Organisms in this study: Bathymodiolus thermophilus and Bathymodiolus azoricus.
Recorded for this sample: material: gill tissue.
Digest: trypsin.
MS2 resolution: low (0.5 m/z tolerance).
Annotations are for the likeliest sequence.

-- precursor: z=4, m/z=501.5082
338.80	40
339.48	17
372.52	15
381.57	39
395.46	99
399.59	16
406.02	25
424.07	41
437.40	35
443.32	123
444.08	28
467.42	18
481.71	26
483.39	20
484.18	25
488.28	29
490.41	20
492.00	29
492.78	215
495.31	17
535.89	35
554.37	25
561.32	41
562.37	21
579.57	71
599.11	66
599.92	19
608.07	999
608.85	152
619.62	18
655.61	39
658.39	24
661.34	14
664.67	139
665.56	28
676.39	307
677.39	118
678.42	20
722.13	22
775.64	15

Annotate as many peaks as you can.
554.37 y4+
535.89 y9++
579.57 y10++ +S
608.07 y11++ +G
664.67 y12++ +I
722.13 y13++ +D
490.41 b4+
561.32 b5+ +A
676.39 b6+ +D
395.46 b7++ +I
658.39 b6-H2O+
677.39 b6+ M+1

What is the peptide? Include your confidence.
- KFVDADIGSSVSKDPYFK (0.99)

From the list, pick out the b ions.
b4, b5, b6 and b7.

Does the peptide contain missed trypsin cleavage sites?
2 altogether: after K1 and K13.

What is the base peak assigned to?
The ion y11++ gives the peak at m/z 608.07; it corresponds to the last 11 residues (GSSVSKDPYFK), charge 2+.

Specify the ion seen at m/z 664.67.
The m/z 664.67 peak is y12++, meaning the last 12 residues (IGSSVSKDPYFK), charge 2+.